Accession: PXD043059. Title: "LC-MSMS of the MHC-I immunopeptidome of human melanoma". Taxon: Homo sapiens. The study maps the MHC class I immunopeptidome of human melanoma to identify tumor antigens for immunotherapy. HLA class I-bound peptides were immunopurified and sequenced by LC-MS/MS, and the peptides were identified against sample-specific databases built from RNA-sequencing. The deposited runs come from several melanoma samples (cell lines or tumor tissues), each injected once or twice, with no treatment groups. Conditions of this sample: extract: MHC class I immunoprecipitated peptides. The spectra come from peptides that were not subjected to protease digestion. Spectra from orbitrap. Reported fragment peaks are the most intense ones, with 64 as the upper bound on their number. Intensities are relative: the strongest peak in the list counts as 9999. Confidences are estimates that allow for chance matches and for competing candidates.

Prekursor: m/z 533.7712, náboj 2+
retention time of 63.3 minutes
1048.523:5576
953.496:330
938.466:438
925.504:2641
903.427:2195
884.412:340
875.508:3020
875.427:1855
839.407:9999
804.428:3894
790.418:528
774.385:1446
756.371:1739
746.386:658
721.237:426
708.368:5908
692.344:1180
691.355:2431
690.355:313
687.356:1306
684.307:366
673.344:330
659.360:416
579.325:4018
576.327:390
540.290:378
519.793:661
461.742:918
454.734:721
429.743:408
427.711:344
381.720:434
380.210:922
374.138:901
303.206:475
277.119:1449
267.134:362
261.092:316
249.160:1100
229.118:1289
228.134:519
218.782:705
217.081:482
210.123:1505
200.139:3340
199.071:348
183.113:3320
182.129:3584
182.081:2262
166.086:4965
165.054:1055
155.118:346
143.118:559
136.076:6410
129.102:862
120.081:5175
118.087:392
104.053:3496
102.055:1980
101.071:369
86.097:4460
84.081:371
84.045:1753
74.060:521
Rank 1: QVMEGRVTF (0.99)
Chemical formula: C46H75N13O14S; Calculated mass: 1065.5277 Da; Precursor error: +0.1 ppm; Share of listed intensity explained: 40%; Taxon: Homo sapiens; Neutral mass: 1065.528 Da
Ion assignments: y7 (839.41) | y6 (708.37) | imm F (120.08) | y1 (166.09) | y5 (579.33) | imm M (104.05) | a2 (200.14) | imm E (102.06) | imm E-H2O (84.05) | b2-H2O (210.12) | imm T (74.06) | b2 (228.13) | y8 (938.47) | a1 (101.07) | b6-NH3 (684.31) | y2 (267.13) | y6-H2O (690.36)